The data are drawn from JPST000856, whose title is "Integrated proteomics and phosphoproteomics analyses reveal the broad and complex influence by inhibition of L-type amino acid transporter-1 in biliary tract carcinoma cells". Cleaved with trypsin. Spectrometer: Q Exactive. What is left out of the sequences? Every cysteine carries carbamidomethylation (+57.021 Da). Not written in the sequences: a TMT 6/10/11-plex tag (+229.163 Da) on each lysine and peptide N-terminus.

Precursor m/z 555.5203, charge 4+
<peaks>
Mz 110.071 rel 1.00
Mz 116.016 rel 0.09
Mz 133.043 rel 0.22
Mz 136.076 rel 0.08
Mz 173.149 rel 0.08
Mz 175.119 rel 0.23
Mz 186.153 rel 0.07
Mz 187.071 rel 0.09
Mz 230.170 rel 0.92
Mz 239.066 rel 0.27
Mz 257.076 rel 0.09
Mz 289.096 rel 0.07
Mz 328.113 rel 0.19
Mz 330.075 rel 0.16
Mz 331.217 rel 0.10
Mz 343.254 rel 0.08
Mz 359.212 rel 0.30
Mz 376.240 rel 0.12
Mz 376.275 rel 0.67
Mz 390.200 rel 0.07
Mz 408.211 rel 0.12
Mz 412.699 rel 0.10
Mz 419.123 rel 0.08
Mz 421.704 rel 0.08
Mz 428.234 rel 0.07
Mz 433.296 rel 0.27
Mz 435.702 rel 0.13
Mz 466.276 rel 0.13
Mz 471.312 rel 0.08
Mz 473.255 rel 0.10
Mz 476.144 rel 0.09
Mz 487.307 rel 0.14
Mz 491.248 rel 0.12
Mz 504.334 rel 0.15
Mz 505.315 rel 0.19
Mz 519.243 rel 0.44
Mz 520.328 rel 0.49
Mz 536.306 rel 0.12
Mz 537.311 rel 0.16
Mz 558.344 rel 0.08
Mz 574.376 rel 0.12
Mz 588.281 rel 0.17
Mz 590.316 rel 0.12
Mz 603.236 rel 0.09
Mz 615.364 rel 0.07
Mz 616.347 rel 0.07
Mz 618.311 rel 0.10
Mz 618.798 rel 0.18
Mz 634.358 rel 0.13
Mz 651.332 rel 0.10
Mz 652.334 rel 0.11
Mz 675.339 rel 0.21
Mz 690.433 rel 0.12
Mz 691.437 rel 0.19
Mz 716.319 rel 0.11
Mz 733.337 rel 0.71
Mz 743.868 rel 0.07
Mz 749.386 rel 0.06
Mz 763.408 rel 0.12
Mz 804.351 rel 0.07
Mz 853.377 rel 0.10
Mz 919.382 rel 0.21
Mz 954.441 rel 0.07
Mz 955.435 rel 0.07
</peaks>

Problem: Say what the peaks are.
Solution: 110.07 is Imm-H, 133.04 is Imm-C(cam), 230.17 is intact tag, 331.22 is a1, 359.21 is b1, 376.28 is y1, 435.70 is b5++, 487.31 is y2-H2O, 491.25 is a2, 505.32 is y2, 519.24 is b2, 590.32 is a3, 616.35 is y3-H2O, 618.31 is b3, 618.80 is y8++, 634.36 is y3, 675.34 is y9++, 733.34 is b4, 743.87 is y10++, 749.39 is y4

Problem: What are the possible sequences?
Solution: ECVDHLSRDEDEEK (very high, 99%)

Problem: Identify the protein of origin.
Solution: Wings apart-like protein homolog (WAPL, Q7Z5K2), residues 830 to 843.

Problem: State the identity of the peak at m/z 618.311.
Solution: m/z 618.311 is b3: the first 3 residues (ECV), charge 1+.

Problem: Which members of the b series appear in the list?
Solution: b1, b2, b3, b4 and b5.

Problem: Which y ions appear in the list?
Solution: y1, y2, y3, y4, y8, y9 and y10.